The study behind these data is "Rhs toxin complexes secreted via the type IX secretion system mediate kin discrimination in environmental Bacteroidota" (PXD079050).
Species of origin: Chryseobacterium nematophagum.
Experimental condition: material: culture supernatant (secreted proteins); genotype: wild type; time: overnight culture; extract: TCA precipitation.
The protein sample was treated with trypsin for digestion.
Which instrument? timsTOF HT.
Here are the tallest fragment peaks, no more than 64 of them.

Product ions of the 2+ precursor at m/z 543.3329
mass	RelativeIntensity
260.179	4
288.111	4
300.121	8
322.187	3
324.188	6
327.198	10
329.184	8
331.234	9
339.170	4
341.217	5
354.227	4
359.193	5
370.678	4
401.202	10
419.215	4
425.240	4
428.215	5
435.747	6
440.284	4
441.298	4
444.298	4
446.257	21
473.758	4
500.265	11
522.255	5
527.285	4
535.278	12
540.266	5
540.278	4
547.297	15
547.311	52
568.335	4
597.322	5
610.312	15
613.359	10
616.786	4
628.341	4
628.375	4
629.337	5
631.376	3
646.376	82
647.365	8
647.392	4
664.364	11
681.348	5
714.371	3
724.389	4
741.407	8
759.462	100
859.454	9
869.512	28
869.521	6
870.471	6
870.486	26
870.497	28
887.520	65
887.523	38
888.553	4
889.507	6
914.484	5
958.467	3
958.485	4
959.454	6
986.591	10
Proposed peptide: VVQLVTDALK (99%)
Mods: none
Calculated monoisotopic mass: 1084.6492 Da
Precursor mass error: +1.9 ppm
Bond coverage: 7 of 9
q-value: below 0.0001
Annotated peaks: 331.234 y3; 446.257 y4; 547.311 y5; 646.376 y6; 759.462 y7; 887.520 y8; 986.591 y9; 327.198 b3; 440.284 b4; 628.375 y6-H2O; 869.512 y8-H2O; 870.497 y8-NH3; 435.747 y8-NH3 2+; 341.217 int. VQL; 401.202 int. TDAL